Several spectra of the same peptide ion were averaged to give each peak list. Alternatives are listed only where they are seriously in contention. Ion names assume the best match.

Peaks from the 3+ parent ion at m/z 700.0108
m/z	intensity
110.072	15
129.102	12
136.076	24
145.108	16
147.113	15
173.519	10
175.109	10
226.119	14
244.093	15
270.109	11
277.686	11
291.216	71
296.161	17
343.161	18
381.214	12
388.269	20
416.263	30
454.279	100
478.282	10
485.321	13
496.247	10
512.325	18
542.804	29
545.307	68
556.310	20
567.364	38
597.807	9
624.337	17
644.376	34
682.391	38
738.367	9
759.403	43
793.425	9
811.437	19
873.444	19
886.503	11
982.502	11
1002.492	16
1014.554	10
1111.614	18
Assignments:
291.216 → y1 +K[iTRAQ4plex]
454.279 → y2 +Y
567.364 → y3 +I
682.391 → y4 +D
811.437 → y5 +E
982.502 → y7 +GN
416.263 → b3 +[iTRAQ4plex]-TGI
545.307 → b4 +E
644.376 → b5 +V
759.403 → b6 +D
873.444 → b7 +N
1002.492 → b8 +E
793.425 → y5-H2O
388.269 → a3
244.093 → internal-NE
136.076 → immonium Y
145.108 → intact tag
Best match: [iTRAQ4plex]-TGIEVDNENGNEDIYK[iTRAQ4plex] - firm, 99%
Chemical formula: C83[13C]6H140N22[15N]2O34; Monoisotopic mass: 2097.0106 Da; Bonds covered: 12 of 15; Order not shown by the fragments: T1-I3, G10-N11

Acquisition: Biological source: Plasmodium falciparum. The method of fragmentation was HCD.